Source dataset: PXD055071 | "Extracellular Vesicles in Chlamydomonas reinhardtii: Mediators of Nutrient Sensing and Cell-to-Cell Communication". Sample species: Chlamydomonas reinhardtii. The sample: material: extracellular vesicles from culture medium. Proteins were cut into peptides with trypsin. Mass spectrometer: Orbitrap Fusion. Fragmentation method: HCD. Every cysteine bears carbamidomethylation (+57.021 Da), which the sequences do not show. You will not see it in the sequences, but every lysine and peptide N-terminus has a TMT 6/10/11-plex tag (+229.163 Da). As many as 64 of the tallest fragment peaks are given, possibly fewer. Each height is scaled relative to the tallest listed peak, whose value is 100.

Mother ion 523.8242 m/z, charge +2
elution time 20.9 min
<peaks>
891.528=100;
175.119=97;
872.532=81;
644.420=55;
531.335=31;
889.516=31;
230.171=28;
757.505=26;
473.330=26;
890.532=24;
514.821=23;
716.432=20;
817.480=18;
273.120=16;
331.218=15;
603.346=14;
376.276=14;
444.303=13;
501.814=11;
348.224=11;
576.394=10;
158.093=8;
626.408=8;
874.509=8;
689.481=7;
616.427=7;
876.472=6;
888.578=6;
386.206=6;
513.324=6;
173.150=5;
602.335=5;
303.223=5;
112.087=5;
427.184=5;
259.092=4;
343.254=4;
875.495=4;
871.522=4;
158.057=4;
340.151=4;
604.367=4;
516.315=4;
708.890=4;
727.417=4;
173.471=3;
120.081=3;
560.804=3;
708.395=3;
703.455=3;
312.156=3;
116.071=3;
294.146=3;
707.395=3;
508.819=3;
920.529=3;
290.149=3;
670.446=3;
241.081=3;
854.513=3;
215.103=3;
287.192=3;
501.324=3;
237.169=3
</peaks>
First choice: TISLLDR
Estimated probability: 99%
PTMs: only the fixed ones
Chemical formula: C43[13C]4H84N11[15N]O14
Backbone bonds with an ion: 6 of 6
Protein: Protein-tyrosine sulfotransferase (CHLRE_09g390350v5, A0A2K3DDK1)
Taxon: Chlamydomonas reinhardtii
Observed mass: 1045.634 Da
Peak annotations:
| m/z | ion |
|---|---|
| 175.119 | y1 +R |
| 290.149 | y2 +D |
| 516.315 | y4 +LL |
| 603.346 | y5 +S |
| 716.432 | y6 +I |
| 331.218 | b1 +T |
| 444.303 | b2 +I |
| 531.335 | b3 +S |
| 644.420 | b4 +L |
| 757.505 | b5 +L |
| 872.532 | b6 +D |
| 158.093 | y1-NH3 |
| 273.120 | y2-NH3 |
| 386.206 | y3-NH3 |
| 513.324 | b3-H2O |
| 626.408 | b4-H2O |
| 854.513 | b6-H2O |
| 303.223 | a1 |
| 616.427 | a4 |
| 514.821 | precursor-H2O 2+ |
| 112.087 | R-NH3 immonium |
| 230.171 | whole tag |